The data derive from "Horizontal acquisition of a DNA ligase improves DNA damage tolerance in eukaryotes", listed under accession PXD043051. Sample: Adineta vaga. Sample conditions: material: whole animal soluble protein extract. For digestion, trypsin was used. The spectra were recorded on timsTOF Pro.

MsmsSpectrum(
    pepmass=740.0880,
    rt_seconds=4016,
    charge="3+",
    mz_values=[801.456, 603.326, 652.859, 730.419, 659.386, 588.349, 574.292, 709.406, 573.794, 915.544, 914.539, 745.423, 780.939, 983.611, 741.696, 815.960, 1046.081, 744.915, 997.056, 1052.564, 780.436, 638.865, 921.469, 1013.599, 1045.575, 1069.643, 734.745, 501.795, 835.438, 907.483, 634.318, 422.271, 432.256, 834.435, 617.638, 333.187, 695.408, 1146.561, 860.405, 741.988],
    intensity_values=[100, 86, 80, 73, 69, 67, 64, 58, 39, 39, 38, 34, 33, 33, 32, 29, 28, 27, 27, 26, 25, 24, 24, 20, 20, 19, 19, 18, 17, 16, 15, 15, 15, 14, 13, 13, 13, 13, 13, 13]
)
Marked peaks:
y3 333.19
y4 432.26
y6 588.35
y7 659.39
y8 730.42
y9 801.46
y10 914.54
y11 1013.60
y20(2+) 997.06
y21(2+) 1045.58
b8 907.48
b11(2+) 603.33
b12(2+) 652.86
b13(2+) 709.41
b14(2+) 744.92
b15(2+) 780.44
b16(2+) 815.96
b14(2+) iso1 745.42
b15(2+) iso1 780.94
y10 iso1 915.54
y21(2+) iso1 1046.08
Likeliest peptide: KPIASIC(cam)HGLQVLAAAGVVTGR, high, 99%
Modified residues: carbamidomethylation on C7
Molecular formula: C97H168N30O27S
Calculated mass: 2217.2416 Da
Error: +0.3 ppm
Matched intensity: 68%
Precursor neutral mass: 2217.242 Da
Residues the ladder does not order: I3-H8, G9-Q11, G17-V18, T20-R22